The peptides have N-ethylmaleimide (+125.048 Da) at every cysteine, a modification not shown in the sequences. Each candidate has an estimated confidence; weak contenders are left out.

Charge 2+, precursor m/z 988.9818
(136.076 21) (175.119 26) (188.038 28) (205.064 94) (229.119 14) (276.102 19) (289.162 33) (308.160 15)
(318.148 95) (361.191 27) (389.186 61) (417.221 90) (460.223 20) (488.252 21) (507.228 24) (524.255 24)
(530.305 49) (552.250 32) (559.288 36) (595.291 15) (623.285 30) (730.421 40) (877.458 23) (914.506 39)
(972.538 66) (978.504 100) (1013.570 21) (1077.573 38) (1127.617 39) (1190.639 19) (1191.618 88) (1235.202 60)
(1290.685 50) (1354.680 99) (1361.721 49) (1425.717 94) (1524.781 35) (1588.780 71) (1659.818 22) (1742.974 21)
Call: GM[Oxidation]LAYAYNVTM[Oxidation]SLIQNR
Conf.: 0.99
Modifications: oxidation on M2 and oxidation on M11
Formula: C85H137N23O27S2
Error: -0.3 ppm
Order not shown by the fragments: G1-M2, S12-L13
Assignments: 175.119: y1, 289.162: y2, 417.221: y3, 530.305: y4, 730.421: y6, 877.458: y7, 978.504: y8, 1077.573: y9, 1191.618: y10, 1354.680: y11, 1425.717: y12, 1588.780: y13, 1659.818: y14, 205.064: b2, 318.148: b3, 389.186: b4, 552.250: b5, 623.285: b6, 914.506: y8-64, 1013.570: y9-64, 1127.617: y10-64, 1290.685: y11-64, 1361.721: y12-64, 1524.781: y13-64, 488.252: b5-64, 559.288: b6-64, 361.191: a4, 524.255: a5, 595.291: a6, 136.076: imm(Y)

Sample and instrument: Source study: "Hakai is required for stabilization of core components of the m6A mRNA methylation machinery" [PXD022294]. The sample analysed here came from Drosophila melanogaster. Protein digestion was performed with trypsin. Precursors were fragmented using HCD; instrument: Q Exactive Plus.